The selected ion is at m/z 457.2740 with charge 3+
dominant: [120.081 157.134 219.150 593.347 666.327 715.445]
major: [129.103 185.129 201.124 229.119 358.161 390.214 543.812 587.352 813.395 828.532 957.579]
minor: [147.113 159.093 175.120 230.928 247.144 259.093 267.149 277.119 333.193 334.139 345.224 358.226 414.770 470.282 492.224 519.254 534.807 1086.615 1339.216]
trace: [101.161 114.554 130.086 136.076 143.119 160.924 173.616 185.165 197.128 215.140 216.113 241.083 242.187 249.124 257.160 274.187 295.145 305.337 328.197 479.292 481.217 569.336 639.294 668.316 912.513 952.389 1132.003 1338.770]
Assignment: AIVEEIKELAVR
Confidence: 0.99
Modified residues: none; Theoretical neutral mass: 1368.7977 Da; Precursor mass error: +1.8 ppm; Intensity explained: 57%; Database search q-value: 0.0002; Stretches of unproven order: A1-I2
Peaks accounted for:
- 157.134: a2
- 593.347: y10²⁺
- 715.445: y6
- 587.352: y5
- 229.119: int(VE)
- 543.812: y9²⁺
- 201.124: int(VE-CO)
- 358.161: int(VEE)
- 957.579: y8
- 828.532: y7
- 185.129: b2
- 470.282: y8-H2O²⁺
- 534.807: y9-H2O²⁺
- 175.120: y1
- 259.093: int(EE)
- 345.224: y3
- 414.770: y7²⁺
- 358.226: y6²⁺
- 1086.615: y9
- 479.292: y8²⁺
- 241.083: int(EE-H2O)
- 242.187: int(IK)
- 274.187: y2
- 328.197: y3-NH3
- 912.513: b8
- 257.160: y2-NH3
- 569.336: y5-H2O
Another precursor seems to contribute: VFFEGWK, 2+, precursor 456.74. Ions: y1 147.113, b2 247.144, y2 333.193, y3 390.214, y4 519.254, y5 666.327, y6 813.395

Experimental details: The biological material was derived from Verticillium dahliae JR2. Recorded for this sample: strain: JR2; material: vegetative mycelium; medium: potato dextrose medium; time: 72 h growth; extract: GFP-Trap affinity pull-down eluate. Digestion protease: trypsin. Note that the data were acquired on Q Exactive HF with HCD fragmentation.